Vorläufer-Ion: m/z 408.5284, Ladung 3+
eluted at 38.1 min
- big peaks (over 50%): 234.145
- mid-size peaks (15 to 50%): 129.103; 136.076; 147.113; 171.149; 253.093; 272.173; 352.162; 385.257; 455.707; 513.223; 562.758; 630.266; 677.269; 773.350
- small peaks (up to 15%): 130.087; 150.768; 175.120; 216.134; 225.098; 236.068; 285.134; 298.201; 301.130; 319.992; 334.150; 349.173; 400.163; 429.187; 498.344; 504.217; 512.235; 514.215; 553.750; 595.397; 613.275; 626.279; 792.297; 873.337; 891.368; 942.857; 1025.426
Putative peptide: VVDHFNYDSK [0.99]
Precursor error: +1.2 ppm; Bond coverage: 9 of 9; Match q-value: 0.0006; Protein's organism: Hypsibius exemplaris; Observed mass: 1222.563 Da; Stretches of unproven order: none
Identified fragments:
129.10,y1-H2O
130.09,y1-NH3
136.08,imm Y
147.11,y1
171.15,a2
216.13,y2-H2O
225.10,DH-CO internal
234.15,y2
253.09,DH internal
285.13,HF internal
349.17,y3
352.16,VDH internal
400.16,DHF internal
455.71,y7²⁺
504.22,y8-H2O²⁺
512.24,y4
513.22,y8²⁺
553.75,y9-H2O²⁺
562.76,y9²⁺
626.28,y5
773.35,y6
1025.43,y8
Probably co-isolated: YHQGSGPILPR (3+), giving y1 175.12, y2 272.17, b2 301.13, y3 385.26, b3 429.19, y4 498.34, y5 595.40, b6 630.27

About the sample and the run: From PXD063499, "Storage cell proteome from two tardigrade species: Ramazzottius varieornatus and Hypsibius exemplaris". Species listed for the study: Ramazzottius varieornatus and Hypsibius exemplaris. Sample conditions: material: storage cells; treatment: starved 48 h. Digestion: trypsin. Spectra were acquired by HCD fragmentation; the instrument was Orbitrap Exploris 480.